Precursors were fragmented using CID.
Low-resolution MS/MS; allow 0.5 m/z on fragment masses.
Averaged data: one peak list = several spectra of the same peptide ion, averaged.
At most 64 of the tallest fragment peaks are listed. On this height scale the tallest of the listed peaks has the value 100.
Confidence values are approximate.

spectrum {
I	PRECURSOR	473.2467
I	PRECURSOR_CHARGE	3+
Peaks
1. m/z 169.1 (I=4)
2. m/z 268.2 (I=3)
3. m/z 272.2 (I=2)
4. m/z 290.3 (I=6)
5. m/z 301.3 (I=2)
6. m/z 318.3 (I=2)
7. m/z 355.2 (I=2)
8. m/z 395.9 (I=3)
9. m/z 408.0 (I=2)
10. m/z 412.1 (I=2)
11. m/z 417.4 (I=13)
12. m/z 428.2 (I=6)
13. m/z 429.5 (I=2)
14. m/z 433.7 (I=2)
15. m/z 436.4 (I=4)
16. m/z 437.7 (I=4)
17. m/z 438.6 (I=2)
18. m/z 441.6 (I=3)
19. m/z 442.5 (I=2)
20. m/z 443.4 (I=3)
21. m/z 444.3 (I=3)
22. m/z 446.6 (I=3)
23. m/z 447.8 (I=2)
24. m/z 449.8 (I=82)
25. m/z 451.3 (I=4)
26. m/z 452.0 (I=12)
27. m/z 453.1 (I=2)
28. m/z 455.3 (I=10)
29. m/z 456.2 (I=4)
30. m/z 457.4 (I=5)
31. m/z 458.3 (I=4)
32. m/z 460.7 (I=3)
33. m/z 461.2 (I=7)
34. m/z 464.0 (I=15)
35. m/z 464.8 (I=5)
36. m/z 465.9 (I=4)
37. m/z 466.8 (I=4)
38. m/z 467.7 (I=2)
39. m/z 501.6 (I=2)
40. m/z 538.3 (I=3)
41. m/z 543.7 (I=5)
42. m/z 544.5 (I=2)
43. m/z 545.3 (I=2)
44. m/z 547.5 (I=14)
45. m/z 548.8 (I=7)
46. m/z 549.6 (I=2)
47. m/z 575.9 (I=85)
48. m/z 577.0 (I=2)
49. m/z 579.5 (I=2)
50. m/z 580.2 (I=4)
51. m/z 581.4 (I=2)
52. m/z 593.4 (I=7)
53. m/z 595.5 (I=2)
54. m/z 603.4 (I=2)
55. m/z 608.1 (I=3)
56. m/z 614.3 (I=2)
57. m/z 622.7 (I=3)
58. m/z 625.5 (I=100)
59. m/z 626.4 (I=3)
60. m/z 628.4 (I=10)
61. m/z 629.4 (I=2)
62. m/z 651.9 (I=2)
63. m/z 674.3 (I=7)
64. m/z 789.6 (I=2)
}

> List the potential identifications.
APVGFRPEM(+15.99)LER (very strong, 99%)

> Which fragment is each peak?
625.5 y10²⁺
575.9 y9²⁺
449.8 y11³⁺
547.5 y8²⁺
417.4 y3 or y10³⁺
628.4 b6
455.3 b5-NH3
169.1 b2
456.2 b5-NH3 13C
395.9 y6²⁺
268.2 b3
629.4 b6 13C

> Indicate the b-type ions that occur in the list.
b2, b3 and b6.

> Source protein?
DNA polymerase delta catalytic subunit (pol3, P30316), residues 143 to 154.

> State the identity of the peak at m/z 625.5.
Assignment for m/z 625.5: y10²⁺, i.e. the last 10 residues (VGFRPEMLER), charge 2+.